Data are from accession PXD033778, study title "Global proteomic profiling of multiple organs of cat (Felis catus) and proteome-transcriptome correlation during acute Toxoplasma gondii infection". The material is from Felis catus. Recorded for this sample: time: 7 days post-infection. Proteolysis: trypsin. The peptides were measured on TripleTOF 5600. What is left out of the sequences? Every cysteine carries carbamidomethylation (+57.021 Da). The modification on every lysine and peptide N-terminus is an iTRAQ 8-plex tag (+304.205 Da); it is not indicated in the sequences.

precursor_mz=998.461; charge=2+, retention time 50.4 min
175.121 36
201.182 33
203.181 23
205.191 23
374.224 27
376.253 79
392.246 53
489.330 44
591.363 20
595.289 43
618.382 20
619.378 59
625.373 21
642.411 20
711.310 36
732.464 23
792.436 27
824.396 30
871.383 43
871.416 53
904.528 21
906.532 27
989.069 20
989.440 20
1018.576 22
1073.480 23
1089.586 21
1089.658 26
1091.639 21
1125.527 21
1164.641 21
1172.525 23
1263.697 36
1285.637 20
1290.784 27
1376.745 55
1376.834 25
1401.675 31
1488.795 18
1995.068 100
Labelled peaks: {"175.121": "y_1 +R", "595.289": "y_5", "871.383": "y_7 +FE", "1172.525": "y_10 +VSD", "711.310": "b_3 +MCD", "824.396": "b_4 +L", "1125.527": "b_7 +VSD", "989.440": "precursor-H2O^2"}
Possible identities:
1. MCDLVSDFEGFSER | 90%
Elemental formula: C78[13C]7H130N21[15N]O29S2
Calculated monoisotopic mass: 1994.9021 Da
Bond coverage: 5 of 13
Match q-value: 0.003
Protein's organism: Felis catus
Neutral mass: 1994.907 Da
Residues whose order the peaks leave open: M1-D3, V5-D7, F8-E9, G10-E13